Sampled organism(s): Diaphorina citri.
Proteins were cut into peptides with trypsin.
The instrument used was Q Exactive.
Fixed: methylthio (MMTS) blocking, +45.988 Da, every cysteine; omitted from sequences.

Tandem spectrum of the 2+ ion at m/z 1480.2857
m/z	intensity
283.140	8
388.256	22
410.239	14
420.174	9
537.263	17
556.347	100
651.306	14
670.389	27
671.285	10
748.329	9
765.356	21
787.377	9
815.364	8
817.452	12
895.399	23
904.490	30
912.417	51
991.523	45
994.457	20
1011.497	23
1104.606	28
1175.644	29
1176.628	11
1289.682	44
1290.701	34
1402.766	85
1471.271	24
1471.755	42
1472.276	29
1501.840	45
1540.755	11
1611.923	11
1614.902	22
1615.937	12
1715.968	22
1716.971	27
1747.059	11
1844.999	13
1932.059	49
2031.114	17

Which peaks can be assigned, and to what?
283.140 internal-PAN, 388.256 y4, 410.239 internal-PAGLA, 537.263 b6-NH3, 556.347 y6, 651.306 b7-NH3, 670.389 y7, 765.356 b8-NH3, 817.452 y8, 904.490 y9, 912.417 b9-NH3, 991.523 y10, 1011.497 b10-NH3, 1104.606 y11, 1175.644 y12, 1289.682 y13, 1402.766 y14, 1471.271 p-H2O++, 1471.755 p-NH3++, 1501.840 y15, 1540.755 b15-NH3, 1715.968 y17, 1716.971 y17 isotope, 1844.999 y18, 1932.059 y19, 2031.114 y20

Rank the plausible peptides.
QLSGPANNFVSETLVLNALSSFNPAGLAK, confident, 99%

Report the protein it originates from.
Keratin-associated protein 5-4-like (LOC113470498, A0A3Q0J8M7), residues 20 to 48.

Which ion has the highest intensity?
For m/z 556.347, the assignment is y6: the last 6 residues (PAGLAK), charge 1+.

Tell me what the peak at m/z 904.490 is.
The ion at m/z 904.490 is y9, corresponding to the last 9 residues (SFNPAGLAK), charge 1+.

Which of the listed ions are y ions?
y4, y6, y7, y8, y9, y10, y11, y12, y13, y14, y15, y17, y18, y19 and y20.